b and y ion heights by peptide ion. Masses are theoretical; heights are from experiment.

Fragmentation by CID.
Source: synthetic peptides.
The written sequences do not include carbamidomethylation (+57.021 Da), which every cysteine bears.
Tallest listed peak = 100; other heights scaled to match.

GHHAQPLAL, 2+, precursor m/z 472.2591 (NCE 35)
pic 203.14 / 7 (y2)
pic 314.65 / 1 (b6++)
pic 371.19 / 16 (b7++)
pic 403.18 / 2 (b4)
pic 406.71 / 100 (b8++)
pic 413.28 / 25 (y4)
pic 531.24 / 24 (b5)
pic 541.33 / 1 (y5)
pic 741.38 / 13 (b7)
pic 812.42 / 4 (b8)

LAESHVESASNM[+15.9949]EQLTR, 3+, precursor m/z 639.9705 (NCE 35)
pic 259.16 / 4 (y4++)
pic 276.17 / 57 (y2)
pic 383.69 / 4 (b7++)
pic 389.25 / 71 (y3)
pic 397.20 / 21 (y6++)
pic 427.21 / 4 (b8++)
pic 454.22 / 75 (y7++)
pic 462.72 / 11 (b9++)
pic 497.73 / 100 (y8++)
pic 506.24 / 18 (b10++)
pic 517.31 / 71 (y4)
pic 533.25 / 21 (y9++)
pic 538.26 / 11 (b5)
pic 563.26 / 29 (b11++)
pic 576.77 / 21 (y10++)
pic 646.35 / 82 (y5)
pic 701.30 / 50 (b13++)
pic 765.33 / 71 (b14++)
pic 766.37 / 71 (b7)
pic 793.39 / 50 (y6)
pic 802.87 / 14 (y14++)
pic 821.87 / 96 (b15++)
pic 853.41 / 21 (b8)
pic 867.39 / 54 (y15++)
pic 872.40 / 64 (b16++)
pic 902.91 / 14 (y16++)
pic 907.43 / 39 (y7)
pic 924.44 / 64 (b9)
pic 994.46 / 29 (y8)
pic 1011.47 / 25 (b10)
pic 1125.52 / 11 (b11)

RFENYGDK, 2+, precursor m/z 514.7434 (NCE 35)
pic 147.11 / 4 (y1)
pic 262.14 / 14 (y2)
pic 304.18 / 3 (b2)
pic 319.16 / 19 (y3)
pic 384.18 / 1 (b6++)
pic 433.22 / 31 (b3)
pic 436.69 / 4 (y7++)
pic 441.69 / 3 (b7++)
pic 482.22 / 16 (y4)
pic 547.26 / 27 (b4)
pic 596.27 / 15 (y5)
pic 710.33 / 27 (b5)
pic 725.31 / 3 (y6)
pic 767.35 / 38 (b6)
pic 872.38 / 8 (y7)
pic 882.37 / 100 (b7)

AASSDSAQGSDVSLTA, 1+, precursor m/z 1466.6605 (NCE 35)
pic 519.20 / 1 (b6)
pic 590.24 / 3 (b7)
pic 718.30 / 16 (b8)
pic 749.37 / 8 (y8)
pic 775.32 / 6 (b9)
pic 862.35 / 12 (b10)
pic 877.43 / 26 (y9)
pic 948.46 / 10 (y10)
pic 977.38 / 39 (b11)
pic 1035.50 / 11 (y11)
pic 1076.45 / 97 (b12)
pic 1150.52 / 3 (y12)
pic 1163.48 / 43 (b13)
pic 1237.55 / 6 (y13)
pic 1276.57 / 100 (b14)
pic 1324.59 / 27 (y14)
pic 1377.61 / 90 (b15)
pic 1395.62 / 2 (y15)

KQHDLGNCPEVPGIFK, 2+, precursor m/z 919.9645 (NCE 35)
pic 294.18 / 6 (y2)
pic 394.22 / 3 (b3)
pic 407.27 / 2 (y3)
pic 443.76 / 1 (y8++)
pic 464.29 / 4 (y4)
pic 477.22 / 2 (b8++)
pic 509.25 / 10 (b4)
pic 561.34 / 83 (y5)
pic 580.79 / 1 (y10++)
pic 590.26 / 2 (b10++)
pic 609.30 / 1 (y11++)
pic 622.33 / 10 (b5)
pic 639.80 / 7 (b11++)
pic 660.41 / 17 (y6)
pic 665.84 / 2 (y12++)
pic 679.35 / 4 (b6)
pic 688.32 / 2 (b12++)
pic 716.84 / 5 (b13++)
pic 773.38 / 20 (b14++)
pic 789.45 / 6 (y7)
pic 791.89 / 55 (y14++)
pic 793.40 / 10 (b7)
pic 846.91 / 28 (b15++)
pic 855.92 / 33 (y15++)
pic 886.50 / 30 (y8)
pic 953.43 / 16 (b8)
pic 1046.53 / 11 (y9)
pic 1050.48 / 1 (b9)
pic 1160.58 / 5 (y10)
pic 1179.52 / 16 (b10)
pic 1217.60 / 27 (y11)
pic 1278.59 / 100 (b11)
pic 1330.68 / 29 (y12)
pic 1375.64 / 3 (b12)
pic 1432.66 / 1 (b13)
pic 1445.71 / 12 (y13)
pic 1545.75 / 11 (b14)
pic 1582.77 / 9 (y14)
pic 1692.82 / 2 (b15)

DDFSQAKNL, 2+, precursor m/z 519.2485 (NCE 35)
pic 231.06 / 27 (b2)
pic 246.14 / 31 (y2)
pic 330.69 / 4 (y6++)
pic 374.24 / 35 (y3)
pic 378.13 / 31 (b3)
pic 396.68 / 19 (b7++)
pic 404.22 / 46 (y7++)
pic 445.28 / 73 (y4)
pic 453.70 / 100 (b8++)
pic 461.74 / 38 (y8++)
pic 465.16 / 50 (b4)
pic 573.34 / 23 (y5)
pic 593.22 / 19 (b5)
pic 660.37 / 46 (y6)
pic 664.26 / 73 (b6)
pic 792.35 / 62 (b7)
pic 807.44 / 35 (y7)
pic 906.40 / 65 (b8)